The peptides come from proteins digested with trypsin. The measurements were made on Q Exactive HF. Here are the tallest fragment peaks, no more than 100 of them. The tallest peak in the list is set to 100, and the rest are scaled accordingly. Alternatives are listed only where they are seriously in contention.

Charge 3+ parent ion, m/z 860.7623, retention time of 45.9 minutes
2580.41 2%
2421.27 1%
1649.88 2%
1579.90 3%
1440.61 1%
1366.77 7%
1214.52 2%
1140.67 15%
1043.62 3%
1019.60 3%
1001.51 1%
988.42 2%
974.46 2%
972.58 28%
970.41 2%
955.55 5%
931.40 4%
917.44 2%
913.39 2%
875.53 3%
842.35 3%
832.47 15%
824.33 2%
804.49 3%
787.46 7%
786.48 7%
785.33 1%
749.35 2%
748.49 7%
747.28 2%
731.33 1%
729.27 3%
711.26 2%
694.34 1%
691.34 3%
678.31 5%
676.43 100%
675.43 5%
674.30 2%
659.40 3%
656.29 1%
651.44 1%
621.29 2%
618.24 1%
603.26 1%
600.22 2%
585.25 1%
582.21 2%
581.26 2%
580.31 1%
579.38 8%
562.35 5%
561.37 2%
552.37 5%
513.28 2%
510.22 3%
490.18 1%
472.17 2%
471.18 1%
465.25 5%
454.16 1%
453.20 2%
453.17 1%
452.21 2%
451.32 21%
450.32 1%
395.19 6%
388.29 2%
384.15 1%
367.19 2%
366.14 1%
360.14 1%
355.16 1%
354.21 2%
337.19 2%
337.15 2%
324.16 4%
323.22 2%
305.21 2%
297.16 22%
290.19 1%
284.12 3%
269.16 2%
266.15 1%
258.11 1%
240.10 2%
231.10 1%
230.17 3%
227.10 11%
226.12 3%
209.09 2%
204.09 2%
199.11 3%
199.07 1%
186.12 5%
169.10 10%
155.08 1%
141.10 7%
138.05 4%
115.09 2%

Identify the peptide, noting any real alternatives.
EQSGSEELAGPEPEPAPAQPQK(+304.21) [confident]

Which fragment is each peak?
141.10 → int PA-CO
155.08 → int GP
169.10 → int PA
199.11 → int PE-CO
209.09 → int PE-H2O
226.12 → int QP
227.10 → int PE
240.10 → b2-H2O+
258.11 → b2+
266.15 → int PAP
284.12 → int GPE
290.19 → y2++
297.16 → int PAQ
305.21 → whole tag
324.16 → int PEP
337.19 → int PAPA
355.16 → int AGPE
384.15 → b4-H2O+
395.19 → int PEPA
451.32 → y1+
453.20 → int PEPE
465.25 → int PAPAQ
471.18 → b5-H2O+
472.17 → b5-NH3+
561.37 → y2-H2O+
562.35 → y2-NH3+
579.38 → y2+
600.22 → b6-H2O+
618.24 → b6+
621.29 → int PEPEPA
659.40 → y3-NH3+
676.43 → y3+
729.27 → b7-H2O+
747.28 → b7+
786.48 → y4-H2O+
787.46 → y4-NH3+
804.49 → y4+
842.35 → b8-H2O+
875.53 → y5+
913.39 → b9-H2O+
931.40 → b9+
955.55 → y6-NH3+
970.41 → b10-H2O+
972.58 → y6+
988.42 → b10+
1043.62 → y7+
1140.67 → y8+
1214.52 → b12+
1366.77 → y10+
1440.61 → b14+
1649.88 → y13+

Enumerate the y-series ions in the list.
y1, y2, y3, y4, y5, y6, y7, y8, y10 and y13.

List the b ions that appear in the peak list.
b2, b6, b7, b9, b10, b12 and b14.